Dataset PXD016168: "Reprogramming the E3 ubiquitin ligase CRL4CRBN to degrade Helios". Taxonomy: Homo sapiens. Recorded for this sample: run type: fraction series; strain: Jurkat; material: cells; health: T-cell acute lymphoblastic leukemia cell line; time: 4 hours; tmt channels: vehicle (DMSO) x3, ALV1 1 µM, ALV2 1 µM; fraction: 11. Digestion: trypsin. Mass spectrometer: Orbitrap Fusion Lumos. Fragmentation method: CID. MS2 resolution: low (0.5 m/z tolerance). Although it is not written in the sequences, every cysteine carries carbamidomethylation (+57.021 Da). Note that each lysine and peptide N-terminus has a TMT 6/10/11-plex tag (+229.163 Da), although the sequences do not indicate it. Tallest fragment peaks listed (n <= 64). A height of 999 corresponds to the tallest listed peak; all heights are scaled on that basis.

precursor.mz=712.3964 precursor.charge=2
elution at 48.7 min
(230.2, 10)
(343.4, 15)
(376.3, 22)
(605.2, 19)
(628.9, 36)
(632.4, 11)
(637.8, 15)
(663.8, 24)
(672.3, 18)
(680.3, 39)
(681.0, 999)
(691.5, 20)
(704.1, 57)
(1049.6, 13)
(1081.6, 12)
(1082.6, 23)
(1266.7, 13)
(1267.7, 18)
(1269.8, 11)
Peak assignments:
376.3  y1
343.4  b1
Assignment: IAEM(+15.99)ETQK
Reliability: fairly confident, 90%
Runners-up: none in contention
Molecular formula: C55[13C]8H108N12[15N]2O20S
Mass error: -0.8 ppm
Share of listed intensity explained: 3%
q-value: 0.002
Protein match: Structural maintenance of chromosomes protein 4 (SMC4, Q9NTJ3)
Residues: 334-341
Species: Homo sapiens
Observed mass: 1422.778 Da
Order not fixed by the main ion series: A2-Q7